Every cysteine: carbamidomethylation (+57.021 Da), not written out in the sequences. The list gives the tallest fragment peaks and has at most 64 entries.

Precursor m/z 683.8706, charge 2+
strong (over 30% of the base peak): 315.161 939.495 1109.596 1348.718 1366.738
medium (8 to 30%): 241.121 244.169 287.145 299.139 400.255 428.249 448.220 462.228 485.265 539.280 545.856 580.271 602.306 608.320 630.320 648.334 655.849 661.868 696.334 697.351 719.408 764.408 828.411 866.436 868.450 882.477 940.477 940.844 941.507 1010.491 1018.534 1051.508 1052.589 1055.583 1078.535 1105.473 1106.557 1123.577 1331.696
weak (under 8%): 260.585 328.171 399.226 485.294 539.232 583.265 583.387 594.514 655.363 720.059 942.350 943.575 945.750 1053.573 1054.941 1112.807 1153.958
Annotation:
244.169 → y2+ +PK
719.408 → y6+
882.477 → y7+ +Y
939.495 → y8+ +G
1052.589 → y9+ +L
1109.596 → y10+ +G
655.363 → y11++ +K[Lactyl]
315.161 → b3+ +GK[Lactyl]G
428.249 → b4+ +L
485.265 → b5+ +G
648.334 → b6+ +Y
1010.491 → b9+ +AQY
1123.577 → b10+ +L
241.121 → b2-NH3+
630.320 → b6-H2O+
1106.557 → b10-NH3+
602.306 → b11-NH3++
400.255 → a4+
1366.738 → prec+
Shortlist:
1. GK[Lactyl]GLGYAQYLPK - 85%
2. other - 15%
PTMs: lactylation on K2
Explained intensity: 49%

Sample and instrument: The sample comes from Mus musculus. Sample conditions: material: kidney. The proteins had been digested by trypsin. Spectra from timsTOF Pro. Processing: isotope clusters collapsed and converted to charge 1; other peaks left as measured.